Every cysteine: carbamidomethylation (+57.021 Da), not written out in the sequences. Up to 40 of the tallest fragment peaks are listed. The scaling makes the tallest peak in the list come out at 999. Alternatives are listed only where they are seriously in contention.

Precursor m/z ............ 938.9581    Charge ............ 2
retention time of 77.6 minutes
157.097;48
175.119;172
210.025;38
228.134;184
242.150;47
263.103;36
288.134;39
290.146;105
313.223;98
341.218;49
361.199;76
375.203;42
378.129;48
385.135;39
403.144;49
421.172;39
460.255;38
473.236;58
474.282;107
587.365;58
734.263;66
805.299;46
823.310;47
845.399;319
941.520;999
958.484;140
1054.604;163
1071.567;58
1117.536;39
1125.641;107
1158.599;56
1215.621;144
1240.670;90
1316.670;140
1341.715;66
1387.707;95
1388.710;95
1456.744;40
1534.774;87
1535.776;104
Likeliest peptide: ASFDDTDALPQEILWR, 99%
Monoisotopic mass: 1875.9003 Da; Bonds covered: 10 of 15; Source protein: Asparagine synthetase [glutamine-hydrolyzing] (PLOB_00033941, A0ABN8P4I4); Location: 929-944; Species: Porites lobata; Measured neutral mass: 1875.902 Da
Assigned peaks: 175.119 y1, 263.103 internal-FD, 288.134 b3-H2O, 361.199 y2, 378.129 internal-FDD, 403.144 internal-DTDA, 421.172 b4, 474.282 y3, 587.365 y4, 734.263 b7-H2O, 805.299 b8-H2O, 823.310 b8, 941.520 y7, 1054.604 y8, 1125.641 y9, 1240.670 y10, 1341.715 y11, 1456.744 y12

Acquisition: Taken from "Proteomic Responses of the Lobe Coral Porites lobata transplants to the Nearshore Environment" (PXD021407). Sample source (organism): Porites lobata. Coral host S9 fraction in 6 M urea, centrifuged to remove zooxanthellae; reduced, alkylated, trypsin-digested; nanoLC C18 (5-35% acetonitrile, 90 min) on Q Exactive, top-20 DDA, triplicate injections, QC every 5th injection. Recorded for this sample: material: coral fragment; extract: host S9 post-mitochondrial protein fraction, tryptic digest. The digest was prepared with trypsin. Precursors were fragmented using HCD; instrument: Q Exactive.